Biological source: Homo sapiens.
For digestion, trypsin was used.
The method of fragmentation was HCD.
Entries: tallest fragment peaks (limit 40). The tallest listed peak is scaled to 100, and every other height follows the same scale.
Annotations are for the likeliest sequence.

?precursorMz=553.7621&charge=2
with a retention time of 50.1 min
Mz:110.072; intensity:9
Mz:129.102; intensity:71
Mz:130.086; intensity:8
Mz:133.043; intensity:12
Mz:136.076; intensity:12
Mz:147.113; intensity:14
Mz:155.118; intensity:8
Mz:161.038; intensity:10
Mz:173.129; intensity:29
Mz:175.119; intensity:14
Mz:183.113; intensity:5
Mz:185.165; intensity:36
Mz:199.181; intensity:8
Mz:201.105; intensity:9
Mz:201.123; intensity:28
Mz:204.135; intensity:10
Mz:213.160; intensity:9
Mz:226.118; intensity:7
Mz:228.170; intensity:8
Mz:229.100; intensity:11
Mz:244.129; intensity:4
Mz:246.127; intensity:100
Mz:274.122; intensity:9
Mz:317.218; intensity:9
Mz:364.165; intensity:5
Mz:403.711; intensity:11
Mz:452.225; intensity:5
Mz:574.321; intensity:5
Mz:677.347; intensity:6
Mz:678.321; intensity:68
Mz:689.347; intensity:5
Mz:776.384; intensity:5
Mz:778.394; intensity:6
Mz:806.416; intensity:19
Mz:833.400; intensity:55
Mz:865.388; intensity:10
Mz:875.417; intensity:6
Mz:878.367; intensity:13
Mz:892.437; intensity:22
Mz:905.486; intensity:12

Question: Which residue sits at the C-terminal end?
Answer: K, that is, lysine.

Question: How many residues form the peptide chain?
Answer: Length: 10 residues.

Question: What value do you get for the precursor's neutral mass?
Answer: 1105.510 Da. Working: subtract the proton mass 1.00728 from the m/z, then multiply by 2.

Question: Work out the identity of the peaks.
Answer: 147.11 -> y(1)+ | 204.14 -> y(2)+ | 317.22 -> y(3)+ | 574.32 -> y(5)+ | 689.35 -> y(6)+ | 776.38 -> y(7)+ | 833.40 -> y(8)+ | 274.12 -> b(2)+ | 129.10 -> y(1)-H2O+ | 130.09 -> y(1)-NH3+ | 133.04 -> a(1)+ | 246.13 -> a(2)+

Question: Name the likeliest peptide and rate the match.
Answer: C(+57.02)IGSDEQLGK
How sure: 99%

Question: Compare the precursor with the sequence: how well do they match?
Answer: Expected m/z 553.7610; deviation +2.1 ppm.

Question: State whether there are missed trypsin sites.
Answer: It has none.